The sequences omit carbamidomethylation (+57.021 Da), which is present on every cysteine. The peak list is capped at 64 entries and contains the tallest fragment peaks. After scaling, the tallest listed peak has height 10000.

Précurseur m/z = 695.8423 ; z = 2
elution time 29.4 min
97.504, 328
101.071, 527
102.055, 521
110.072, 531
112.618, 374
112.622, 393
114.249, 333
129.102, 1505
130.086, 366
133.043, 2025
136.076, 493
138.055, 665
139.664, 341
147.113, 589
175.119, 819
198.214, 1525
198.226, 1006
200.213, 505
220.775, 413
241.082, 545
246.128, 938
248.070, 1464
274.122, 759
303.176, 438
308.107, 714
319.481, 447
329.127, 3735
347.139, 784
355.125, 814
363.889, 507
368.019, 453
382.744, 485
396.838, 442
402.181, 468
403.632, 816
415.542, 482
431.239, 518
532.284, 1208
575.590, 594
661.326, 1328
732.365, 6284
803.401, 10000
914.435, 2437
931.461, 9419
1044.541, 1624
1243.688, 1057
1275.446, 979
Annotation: 175.119 is y1 +R, 303.176 is y2 +Q, 431.239 is y4 +GA, 532.284 is y5 +T, 661.326 is y6 +E, 732.365 is y7 +A, 803.401 is y8 +A, 931.461 is y9 +Q, 1044.541 is y10 +L, 347.139 is b3 +VSC, 914.435 is y9-NH3, 329.127 is b3-H2O, 246.128 is int. CL-CO, 248.070 is int. SC, 274.122 is int. CL, 402.181 is int. CLQ, 101.071 is imm Q, 102.055 is imm E, 133.043 is imm C(cam)
Likeliest peptide: VSCLQAAETGAQR, probability 99%
Monoisotopic mass: 1389.6671 Da
Mass error: +2.1 ppm
Share of listed intensity explained: 72%
Cleavages seen: 9 of 12
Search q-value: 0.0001
Protein: Trichohyalin (A0A5K4FGZ9)
Residues: 807-819
Taxon: Schistosoma mansoni
Observed mass: 1389.670 Da
Order taken from the database: V1-C3, G10-A11

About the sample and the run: Sample origin: Schistosoma mansoni. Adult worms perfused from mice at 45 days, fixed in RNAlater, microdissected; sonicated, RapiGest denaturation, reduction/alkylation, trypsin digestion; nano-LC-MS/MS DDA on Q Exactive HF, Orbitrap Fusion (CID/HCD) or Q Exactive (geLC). The sample: material: esophageal fragment; time: adult, 45 days after mouse infection. Digestion protease: trypsin.